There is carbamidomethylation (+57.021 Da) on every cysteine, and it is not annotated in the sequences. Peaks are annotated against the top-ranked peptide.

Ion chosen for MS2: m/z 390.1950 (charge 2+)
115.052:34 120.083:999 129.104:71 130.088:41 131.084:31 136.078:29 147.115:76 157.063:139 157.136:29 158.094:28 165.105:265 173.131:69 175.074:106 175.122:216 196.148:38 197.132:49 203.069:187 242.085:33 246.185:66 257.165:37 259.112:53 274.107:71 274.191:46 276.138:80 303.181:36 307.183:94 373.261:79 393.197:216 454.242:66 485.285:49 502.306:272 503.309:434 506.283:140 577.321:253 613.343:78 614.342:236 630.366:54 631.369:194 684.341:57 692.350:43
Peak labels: y1-NH3 at 158.094 | a2 at 175.074 | y1 at 175.122 | b2 at 203.069 | b3 at 274.107 | y3 at 393.197 | y4 at 506.283 | y5 at 577.321 | y6 at 692.350
Putative peptide: SDALSMR, very high
Matched intensity: 25% | Backbone bonds with an ion: 5 of 6 | Protein match: Phenylalanine--tRNA ligase beta subunit (pheT, A0A1D2L887) | Residues: 174-180 | Organism: Brochothrix thermosphacta | Measured neutral mass: 778.375 Da

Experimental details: Experimental condition: material: bacterial cells; medium: meat simulation medium; time: exponential growth phase. The proteins were cleaved with trypsin. Spectra were recorded on Q Exactive HF-X using HCD fragmentation.